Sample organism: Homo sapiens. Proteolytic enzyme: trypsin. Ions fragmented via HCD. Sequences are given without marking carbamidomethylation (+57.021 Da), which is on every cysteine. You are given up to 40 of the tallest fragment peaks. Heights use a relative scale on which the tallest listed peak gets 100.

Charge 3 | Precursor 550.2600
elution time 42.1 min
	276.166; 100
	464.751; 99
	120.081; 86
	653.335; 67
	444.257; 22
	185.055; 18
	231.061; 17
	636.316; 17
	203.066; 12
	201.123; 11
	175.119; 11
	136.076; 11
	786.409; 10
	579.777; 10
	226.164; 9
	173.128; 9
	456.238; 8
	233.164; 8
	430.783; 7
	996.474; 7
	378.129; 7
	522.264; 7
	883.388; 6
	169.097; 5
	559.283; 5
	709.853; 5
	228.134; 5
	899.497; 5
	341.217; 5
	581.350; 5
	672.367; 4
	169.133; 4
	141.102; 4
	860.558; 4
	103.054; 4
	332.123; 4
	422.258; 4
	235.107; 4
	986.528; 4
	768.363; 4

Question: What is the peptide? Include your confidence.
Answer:
1. DDFLDDPGLRNDTR (90%)

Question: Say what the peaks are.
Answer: y1 = 175.119 | y2 = 276.166 | y8++ = 464.751 | y9++ = 522.264 | y10++ = 579.777 | y11++ = 636.316 | y12++ = 709.853 | b2 = 231.061 | b3 = 378.129 | y8-NH3++ = 456.238 | a2 = 203.066 | internal-PGLRND = 653.335 | imm F = 120.081

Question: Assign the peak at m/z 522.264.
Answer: That peak, m/z 522.264, is y9++: the last 9 residues (DPGLRNDTR), charge 2+.

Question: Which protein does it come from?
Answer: DNA-directed RNA polymerase III subunit RPC4 (POLR3D, P05423), residues 161 to 174.

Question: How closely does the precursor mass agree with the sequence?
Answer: Computed m/z 550.2569, giving +5.6 ppm error.